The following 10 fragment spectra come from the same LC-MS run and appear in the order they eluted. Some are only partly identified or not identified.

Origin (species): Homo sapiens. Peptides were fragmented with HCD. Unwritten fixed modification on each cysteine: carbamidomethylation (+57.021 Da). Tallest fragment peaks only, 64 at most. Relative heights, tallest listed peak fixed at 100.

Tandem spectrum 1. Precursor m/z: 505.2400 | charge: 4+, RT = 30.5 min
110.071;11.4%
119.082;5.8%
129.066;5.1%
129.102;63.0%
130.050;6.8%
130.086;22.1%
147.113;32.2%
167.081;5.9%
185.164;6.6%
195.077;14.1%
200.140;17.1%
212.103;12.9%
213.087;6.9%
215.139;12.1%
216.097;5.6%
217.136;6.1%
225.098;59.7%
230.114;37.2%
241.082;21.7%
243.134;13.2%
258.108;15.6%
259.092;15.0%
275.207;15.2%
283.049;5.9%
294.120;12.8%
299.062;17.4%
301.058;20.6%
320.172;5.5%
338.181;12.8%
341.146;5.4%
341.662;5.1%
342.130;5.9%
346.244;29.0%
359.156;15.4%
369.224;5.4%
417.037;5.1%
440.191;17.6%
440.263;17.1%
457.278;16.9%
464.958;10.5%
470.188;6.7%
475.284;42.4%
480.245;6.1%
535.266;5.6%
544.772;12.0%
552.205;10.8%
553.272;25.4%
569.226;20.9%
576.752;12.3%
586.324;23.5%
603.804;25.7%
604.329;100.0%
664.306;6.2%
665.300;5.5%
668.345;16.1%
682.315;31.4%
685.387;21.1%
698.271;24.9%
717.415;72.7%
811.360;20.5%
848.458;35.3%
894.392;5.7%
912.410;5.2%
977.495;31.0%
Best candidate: ISHSQEETQEMLEEAKK at M+1
How sure: 0.70
Lower-ranked matches: ISHSQEETQ[Deamidated]EMLEEAKK - 0.15
A deamidated peptide is hard to tell from a heavier isotope of the unmodified one.
Peak assignments (first sequence): 110.071 (H immonium); 129.102 (y1-H2O); 130.086 (y1-NH3); 147.113 (y1); 200.140 (int. AK); 212.103 (int. TQ-H2O); 215.139 (int. LE-CO); 216.097 (int. SQ); 225.098 (int. SH); 230.114 (int. TQ); 241.082 (int. EE-H2O); 243.134 (int. LE); 258.108 (int. QE); 259.092 (int. EE); 275.207 (y2); 320.172 (b3-H2O); 338.181 (b3); 341.146 (int. ETQ-H2O); 341.662 (b6++); 346.244 (y3); 359.156 (int. ETQ); 440.191 (int. SHSQ); 457.278 (y4-H2O); 475.284 (y4); 480.245 (y8-H2O++); 535.266 (b5-H2O); 544.772 (y9-NH3++); 553.272 (b5); 586.324 (y5-H2O); 603.804 (y10++); 604.329 (y5); 664.306 (b6-H2O); 682.315 (b6); 717.415 (y6); 811.360 (b7); 848.458 (y7); 894.392 (b8-H2O); 912.410 (b8); 977.495 (y8)

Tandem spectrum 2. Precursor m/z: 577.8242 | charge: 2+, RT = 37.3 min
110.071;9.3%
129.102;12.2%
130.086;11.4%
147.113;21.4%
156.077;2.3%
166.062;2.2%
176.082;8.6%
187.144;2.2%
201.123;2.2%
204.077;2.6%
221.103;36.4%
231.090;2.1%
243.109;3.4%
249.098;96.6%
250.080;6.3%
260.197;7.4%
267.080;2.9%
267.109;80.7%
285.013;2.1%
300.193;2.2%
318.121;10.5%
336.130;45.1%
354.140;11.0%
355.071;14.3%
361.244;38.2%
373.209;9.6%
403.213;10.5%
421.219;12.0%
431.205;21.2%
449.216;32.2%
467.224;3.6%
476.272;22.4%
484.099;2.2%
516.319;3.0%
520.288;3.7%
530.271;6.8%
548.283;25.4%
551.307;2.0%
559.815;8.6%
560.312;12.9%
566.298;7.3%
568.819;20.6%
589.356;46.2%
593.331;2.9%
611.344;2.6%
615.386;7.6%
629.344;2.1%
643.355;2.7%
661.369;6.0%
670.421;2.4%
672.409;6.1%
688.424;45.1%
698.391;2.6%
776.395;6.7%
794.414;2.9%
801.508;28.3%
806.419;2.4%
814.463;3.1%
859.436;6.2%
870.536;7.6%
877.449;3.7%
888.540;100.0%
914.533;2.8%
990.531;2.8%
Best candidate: EHSLVIDTLK
How sure: 0.99
Peak assignments: 110.071 (H immonium); 129.102 (y1-H2O); 130.086 (y1-NH3); 147.113 (y1); 201.123 (int. SL); 249.098 (b2-H2O); 260.197 (y2); 267.109 (b2); 300.193 (int. SLV); 336.130 (b3-H2O); 354.140 (b3); 361.244 (y3); 449.216 (b4-H2O); 467.224 (b4); 476.272 (y4); 548.283 (b5-H2O); 566.298 (b5); 568.819 (parent-H2O++); 589.356 (y5); 661.369 (b6-H2O); 688.424 (y6); 776.395 (b7-H2O); 801.508 (y7); 870.536 (y8-H2O); 877.449 (b8-H2O); 888.540 (y8); 990.531 (b9-H2O)

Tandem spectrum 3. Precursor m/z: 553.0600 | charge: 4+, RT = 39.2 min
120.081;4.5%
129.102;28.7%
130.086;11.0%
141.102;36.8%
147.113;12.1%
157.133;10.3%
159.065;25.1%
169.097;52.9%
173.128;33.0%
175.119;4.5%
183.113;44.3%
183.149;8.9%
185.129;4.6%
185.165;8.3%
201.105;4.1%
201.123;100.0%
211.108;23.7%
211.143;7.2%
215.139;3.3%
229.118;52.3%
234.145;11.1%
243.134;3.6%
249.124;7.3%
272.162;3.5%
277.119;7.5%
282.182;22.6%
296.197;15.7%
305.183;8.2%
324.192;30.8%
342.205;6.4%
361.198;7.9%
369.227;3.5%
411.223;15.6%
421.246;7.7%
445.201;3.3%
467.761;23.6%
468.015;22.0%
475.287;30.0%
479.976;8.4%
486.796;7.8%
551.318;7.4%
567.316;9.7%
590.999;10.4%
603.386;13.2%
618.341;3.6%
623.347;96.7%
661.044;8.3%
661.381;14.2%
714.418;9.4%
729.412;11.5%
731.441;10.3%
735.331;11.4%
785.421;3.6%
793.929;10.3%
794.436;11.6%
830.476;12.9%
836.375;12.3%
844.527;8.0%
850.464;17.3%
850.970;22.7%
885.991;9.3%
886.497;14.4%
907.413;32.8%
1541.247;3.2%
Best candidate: EVLPALENNKEQIQKIIET
How sure: 0.90
Peak assignments: 201.123 (a2); 211.108 (b2-H2O); 229.118 (b2); 282.182 (int. LPA); 324.192 (b3-H2O); 342.205 (b3); 421.246 (b4-H2O); 467.761 (y16++++); 468.015 (y16++++ isotope); 475.287 (y4); 486.796 (y8++); 551.318 (y9++); 567.316 (y14+++); 590.999 (y15+++); 603.386 (y5); 623.347 (y16+++); 661.044 (y17+++); 661.381 (y17+++ isotope); 714.418 (y6-NH3); 729.412 (y12++); 731.441 (y6); 785.421 (y13-NH3++); 793.929 (y13++); 794.436 (y13++ isotope); 844.527 (y7); 850.464 (y14++); 850.970 (y14++ isotope); 885.991 (y15++); 886.497 (y15++ isotope)

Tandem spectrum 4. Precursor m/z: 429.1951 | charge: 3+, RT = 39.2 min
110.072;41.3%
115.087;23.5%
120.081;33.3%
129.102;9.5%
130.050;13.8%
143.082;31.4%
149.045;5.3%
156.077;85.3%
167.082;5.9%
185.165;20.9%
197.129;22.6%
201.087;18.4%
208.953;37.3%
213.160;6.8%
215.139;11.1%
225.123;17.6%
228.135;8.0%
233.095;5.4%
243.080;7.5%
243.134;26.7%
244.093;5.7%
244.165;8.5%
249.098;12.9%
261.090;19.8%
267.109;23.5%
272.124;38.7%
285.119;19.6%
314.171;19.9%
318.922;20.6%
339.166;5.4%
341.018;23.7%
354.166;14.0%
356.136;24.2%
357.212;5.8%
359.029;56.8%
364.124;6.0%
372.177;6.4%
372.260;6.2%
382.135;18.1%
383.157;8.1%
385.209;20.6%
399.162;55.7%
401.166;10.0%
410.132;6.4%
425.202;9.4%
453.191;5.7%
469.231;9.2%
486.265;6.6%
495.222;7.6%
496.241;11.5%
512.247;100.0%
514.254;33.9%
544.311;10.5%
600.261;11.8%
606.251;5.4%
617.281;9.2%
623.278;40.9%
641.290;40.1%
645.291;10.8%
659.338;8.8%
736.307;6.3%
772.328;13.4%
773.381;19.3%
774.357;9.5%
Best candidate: AAELEMELNEH
How sure: 0.99
Peak assignments: 110.072 (H immonium); 115.087 (a2); 143.082 (b2); 156.077 (y1); 201.087 (int. AE); 215.139 (int. EL-CO); 225.123 (int. EL-H2O); 228.135 (int. LN); 233.095 (int. EM-CO); 243.080 (int. EM-H2O); 243.134 (int. EL); 244.093 (int. NE); 261.090 (int. EM); 267.109 (y2-H2O); 272.124 (b3); 285.119 (y2); 314.171 (int. AEL); 354.166 (int. ELE-H2O); 357.212 (a4); 372.177 (int. ELE); 382.135 (y3-NH3); 385.209 (b4); 399.162 (y3); 495.222 (y4-NH3); 496.241 (b5-H2O); 512.247 (y4); 514.254 (b5); 623.278 (y5-H2O); 641.290 (y5); 645.291 (b6); 772.328 (y6)

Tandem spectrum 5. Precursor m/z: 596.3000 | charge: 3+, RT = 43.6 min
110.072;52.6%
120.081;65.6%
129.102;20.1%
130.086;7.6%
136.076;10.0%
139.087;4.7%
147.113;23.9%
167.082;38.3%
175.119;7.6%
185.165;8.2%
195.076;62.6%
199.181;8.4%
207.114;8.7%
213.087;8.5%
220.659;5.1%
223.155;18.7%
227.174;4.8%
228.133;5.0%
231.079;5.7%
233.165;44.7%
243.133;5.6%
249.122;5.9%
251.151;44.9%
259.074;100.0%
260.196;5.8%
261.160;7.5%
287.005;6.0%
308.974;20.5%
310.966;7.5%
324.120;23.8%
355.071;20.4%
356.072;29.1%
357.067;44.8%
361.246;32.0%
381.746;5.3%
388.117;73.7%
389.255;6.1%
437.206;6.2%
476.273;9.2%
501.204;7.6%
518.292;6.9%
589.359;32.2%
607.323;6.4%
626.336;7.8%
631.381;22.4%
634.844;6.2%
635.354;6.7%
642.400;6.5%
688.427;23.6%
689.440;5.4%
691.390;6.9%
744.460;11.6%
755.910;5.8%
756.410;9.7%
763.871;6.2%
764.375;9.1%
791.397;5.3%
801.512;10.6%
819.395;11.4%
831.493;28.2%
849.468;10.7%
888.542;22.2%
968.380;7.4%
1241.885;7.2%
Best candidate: EM[Oxidation]ELNEHSLVIDTLK
How sure: 0.99
Peak assignments: 110.072 (H immonium); 129.102 (y1-H2O); 130.086 (y1-NH3); 147.113 (y1); 213.087 (b2-CH4SO); 259.074 (b2-H2O); 260.196 (y2); 361.246 (y3); 388.117 (b3-H2O); 476.273 (y4); 501.204 (b4-H2O); 589.359 (y5); 626.336 (y11-NH3++); 634.844 (y11++); 688.427 (y6); 691.390 (y12++); 755.910 (y13++); 756.410 (y13++ isotope); 801.512 (y7); 888.542 (y8); 968.380 (b8-H2O)

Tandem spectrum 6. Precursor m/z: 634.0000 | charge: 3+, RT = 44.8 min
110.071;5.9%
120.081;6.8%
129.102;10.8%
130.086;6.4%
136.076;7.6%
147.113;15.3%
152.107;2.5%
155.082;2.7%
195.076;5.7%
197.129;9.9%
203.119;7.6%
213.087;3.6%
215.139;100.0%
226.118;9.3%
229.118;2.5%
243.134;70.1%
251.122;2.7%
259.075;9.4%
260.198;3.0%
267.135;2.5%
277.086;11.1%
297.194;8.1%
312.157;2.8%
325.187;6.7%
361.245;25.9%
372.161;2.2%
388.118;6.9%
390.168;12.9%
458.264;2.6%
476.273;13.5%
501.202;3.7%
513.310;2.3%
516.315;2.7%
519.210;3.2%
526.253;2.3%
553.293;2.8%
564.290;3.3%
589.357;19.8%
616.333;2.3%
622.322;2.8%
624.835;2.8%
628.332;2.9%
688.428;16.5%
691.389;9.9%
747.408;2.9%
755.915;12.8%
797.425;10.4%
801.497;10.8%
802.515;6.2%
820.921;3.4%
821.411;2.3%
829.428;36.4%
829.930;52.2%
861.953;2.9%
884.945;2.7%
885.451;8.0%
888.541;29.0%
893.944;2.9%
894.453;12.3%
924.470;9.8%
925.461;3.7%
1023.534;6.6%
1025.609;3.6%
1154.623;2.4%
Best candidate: LEM[Oxidation]ELNEHSLVIDTLK
How sure: 0.90
Peak assignments: 110.071 (H immonium); 129.102 (y1-H2O); 130.086 (y1-NH3); 147.113 (y1); 215.139 (a2); 229.118 (int. ID); 243.134 (b2); 259.075 (int. EM[Oxidation]-H2O); 260.198 (y2); 277.086 (int. EM[Oxidation]); 361.245 (y3); 372.161 (b3-H2O); 390.168 (b3); 458.264 (y4-H2O); 476.273 (y4); 501.202 (b4-H2O); 513.310 (y9++); 519.210 (b4); 589.357 (y5); 628.332 (parent-NH3+++); 688.428 (y6); 691.389 (y12++); 747.408 (y13-NH3++); 755.915 (y13++); 797.425 (y14-CH4SO++); 801.497 (y7); 820.921 (y14-NH3++); 829.428 (y14++); 829.930 (y14++ isotope); 861.953 (y15-CH4SO++); 884.945 (y15-H2O++); 885.451 (y15-NH3++); 888.541 (y8); 893.944 (y15++); 1025.609 (y9); 1154.623 (y10)

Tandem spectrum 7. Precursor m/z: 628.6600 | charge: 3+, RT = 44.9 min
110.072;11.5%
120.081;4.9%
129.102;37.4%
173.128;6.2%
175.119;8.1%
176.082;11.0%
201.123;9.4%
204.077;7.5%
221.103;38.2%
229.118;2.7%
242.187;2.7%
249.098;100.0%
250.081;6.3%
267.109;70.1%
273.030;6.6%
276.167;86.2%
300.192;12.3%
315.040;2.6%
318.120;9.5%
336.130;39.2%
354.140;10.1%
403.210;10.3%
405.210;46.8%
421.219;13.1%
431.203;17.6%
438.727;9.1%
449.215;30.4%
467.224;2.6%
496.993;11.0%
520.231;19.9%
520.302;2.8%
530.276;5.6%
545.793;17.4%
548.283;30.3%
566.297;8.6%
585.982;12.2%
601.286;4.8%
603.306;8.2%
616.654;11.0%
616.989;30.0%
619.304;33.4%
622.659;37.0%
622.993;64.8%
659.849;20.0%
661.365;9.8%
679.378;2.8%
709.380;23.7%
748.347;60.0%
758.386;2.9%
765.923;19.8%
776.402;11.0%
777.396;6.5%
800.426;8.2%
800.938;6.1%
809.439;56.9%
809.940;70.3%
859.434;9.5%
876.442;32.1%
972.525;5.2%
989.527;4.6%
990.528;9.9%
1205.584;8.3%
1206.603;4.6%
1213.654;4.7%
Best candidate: EHSLVIDTLKEVDETR
How sure: 0.99
Peak assignments: 110.072 (H immonium); 173.128 (int. SL-CO); 175.119 (y1); 201.123 (int. SL); 229.118 (int. ID); 242.187 (int. LK); 249.098 (b2-H2O); 267.109 (b2); 276.167 (y2); 300.192 (int. SLV); 336.130 (b3-H2O); 354.140 (b3); 405.210 (y3); 438.727 (y7++); 449.215 (b4-H2O); 467.224 (b4); 520.231 (y4); 545.793 (y9++); 548.283 (b5-H2O); 566.297 (b5); 603.306 (y10++); 619.304 (y5); 622.659 (parent-H2O+++); 622.993 (parent-NH3+++); 659.849 (y11++); 661.365 (b6-H2O); 679.378 (b6); 709.380 (y12++); 748.347 (y6); 765.923 (y13++); 776.402 (b7-H2O); 800.426 (y14-H2O++); 809.439 (y14++); 809.940 (y14++ isotope); 876.442 (y7); 989.527 (y8); 990.528 (b9-H2O)

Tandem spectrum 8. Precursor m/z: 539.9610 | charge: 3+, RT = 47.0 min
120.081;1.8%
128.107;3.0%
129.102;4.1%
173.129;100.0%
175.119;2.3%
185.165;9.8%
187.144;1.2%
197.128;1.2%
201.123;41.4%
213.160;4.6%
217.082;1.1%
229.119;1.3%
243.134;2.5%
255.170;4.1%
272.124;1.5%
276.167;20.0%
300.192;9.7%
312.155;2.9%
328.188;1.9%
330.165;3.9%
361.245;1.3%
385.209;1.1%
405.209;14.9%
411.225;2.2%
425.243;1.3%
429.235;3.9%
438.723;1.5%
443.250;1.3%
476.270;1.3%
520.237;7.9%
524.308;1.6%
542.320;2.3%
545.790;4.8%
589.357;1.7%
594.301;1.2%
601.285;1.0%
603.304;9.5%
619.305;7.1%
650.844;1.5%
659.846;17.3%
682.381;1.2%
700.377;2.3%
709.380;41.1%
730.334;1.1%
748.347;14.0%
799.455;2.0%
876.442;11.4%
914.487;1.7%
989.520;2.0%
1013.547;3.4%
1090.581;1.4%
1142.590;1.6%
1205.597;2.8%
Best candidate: SLVIDTLKEVDETR
How sure: 0.99
Peak assignments: 173.129 (a2); 175.119 (y1); 185.165 (int. LV-CO); 201.123 (b2); 213.160 (int. LV); 217.082 (int. DT); 229.119 (int. ID); 276.167 (y2); 300.192 (b3); 312.155 (int. IDT-H2O); 328.188 (int. VID); 330.165 (int. IDT); 405.209 (y3); 429.235 (int. VIDT); 438.723 (y7++); 443.250 (int. IDTL); 520.237 (y4); 545.790 (y9++); 594.301 (y10-H2O++); 603.304 (y10++); 619.305 (y5); 650.844 (y11-H2O++); 659.846 (y11++); 700.377 (y12-H2O++); 709.380 (y12++); 730.334 (y6-H2O); 748.347 (y6); 876.442 (y7); 989.520 (y8); 1090.581 (y9); 1205.597 (y10)

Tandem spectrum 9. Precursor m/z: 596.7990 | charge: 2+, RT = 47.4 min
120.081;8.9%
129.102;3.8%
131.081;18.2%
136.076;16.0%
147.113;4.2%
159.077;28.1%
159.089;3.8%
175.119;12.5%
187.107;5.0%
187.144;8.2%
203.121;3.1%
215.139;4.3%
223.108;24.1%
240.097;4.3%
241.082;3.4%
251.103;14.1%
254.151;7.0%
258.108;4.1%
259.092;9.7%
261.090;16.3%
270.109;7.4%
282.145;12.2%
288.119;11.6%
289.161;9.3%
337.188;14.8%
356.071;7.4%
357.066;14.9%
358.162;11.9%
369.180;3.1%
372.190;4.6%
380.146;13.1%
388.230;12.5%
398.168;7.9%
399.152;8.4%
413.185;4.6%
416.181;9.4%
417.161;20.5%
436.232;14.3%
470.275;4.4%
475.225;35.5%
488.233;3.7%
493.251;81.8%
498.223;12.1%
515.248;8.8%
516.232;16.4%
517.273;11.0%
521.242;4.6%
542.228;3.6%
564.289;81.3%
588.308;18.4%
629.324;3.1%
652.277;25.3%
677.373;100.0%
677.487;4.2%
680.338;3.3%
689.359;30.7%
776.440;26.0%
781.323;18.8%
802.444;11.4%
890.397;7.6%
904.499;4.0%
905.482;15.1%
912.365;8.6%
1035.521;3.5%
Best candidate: SAEQ[Deamidated]VIAGFNR
How sure: 0.95
Peak assignments: 120.081 (F immonium); 131.081 (a2); 159.077 (b2); 175.119 (y1); 241.082 (int. EQ[Deamidated]-H2O); 259.092 (int. EQ[Deamidated]); 270.109 (b3-H2O); 288.119 (b3); 289.161 (y2); 358.162 (int. EQ[Deamidated]V); 399.152 (b4-H2O); 417.161 (b4); 436.232 (y3); 488.233 (a5); 493.251 (y4); 498.223 (b5-H2O); 516.232 (b5); 564.289 (y5); 677.373 (y6); 776.440 (y7); 905.482 (y8)

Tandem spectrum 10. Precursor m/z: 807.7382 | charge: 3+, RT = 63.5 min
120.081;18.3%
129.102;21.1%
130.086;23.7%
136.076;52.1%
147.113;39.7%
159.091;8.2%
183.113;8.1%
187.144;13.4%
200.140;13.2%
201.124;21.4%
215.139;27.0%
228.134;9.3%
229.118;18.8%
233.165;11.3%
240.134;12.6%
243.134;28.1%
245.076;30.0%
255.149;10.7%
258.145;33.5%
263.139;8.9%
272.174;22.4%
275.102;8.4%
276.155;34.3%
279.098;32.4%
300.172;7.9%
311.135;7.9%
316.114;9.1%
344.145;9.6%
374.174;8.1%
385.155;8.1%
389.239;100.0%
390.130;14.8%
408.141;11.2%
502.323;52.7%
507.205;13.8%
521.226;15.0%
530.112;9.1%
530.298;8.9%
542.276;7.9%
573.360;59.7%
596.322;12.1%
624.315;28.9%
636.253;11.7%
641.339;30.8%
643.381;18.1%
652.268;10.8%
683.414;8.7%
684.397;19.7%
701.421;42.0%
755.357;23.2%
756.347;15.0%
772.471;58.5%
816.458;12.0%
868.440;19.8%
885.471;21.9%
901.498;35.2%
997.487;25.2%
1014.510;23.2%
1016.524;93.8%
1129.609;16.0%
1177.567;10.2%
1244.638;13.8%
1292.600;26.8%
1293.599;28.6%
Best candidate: WLGANVMLEYDIDEAQALLEK
How sure: 0.99
Peak assignments: 129.102 (y1-H2O); 130.086 (y1-NH3); 136.076 (Y immonium); 147.113 (y1); 159.091 (W immonium); 201.124 (int. DI-CO); 215.139 (int. LE-CO); 229.118 (int. DI); 243.134 (int. LE); 245.076 (int. DE); 258.145 (y2-H2O); 272.174 (a2); 276.155 (y2); 279.098 (int. YD); 300.172 (b2); 316.114 (int. DEA); 344.145 (int. DID); 374.174 (int. MLE); 389.239 (y3); 390.130 (int. EYD-H2O); 408.141 (int. EYD); 502.323 (y4); 507.205 (int. YDID); 521.226 (int. LEYD); 542.276 (b5); 573.360 (y5); 624.315 (b6-NH3); 641.339 (b6); 683.414 (y6-H2O); 684.397 (y6-NH3); 701.421 (y6); 755.357 (b7-NH3); 868.440 (b8-NH3); 885.471 (b8); 901.498 (y8); 997.487 (y17++); 1014.510 (b9); 1016.524 (y9); 1129.609 (y10); 1177.567 (b10); 1244.638 (y11); 1292.600 (b11); 1293.599 (b11 isotope)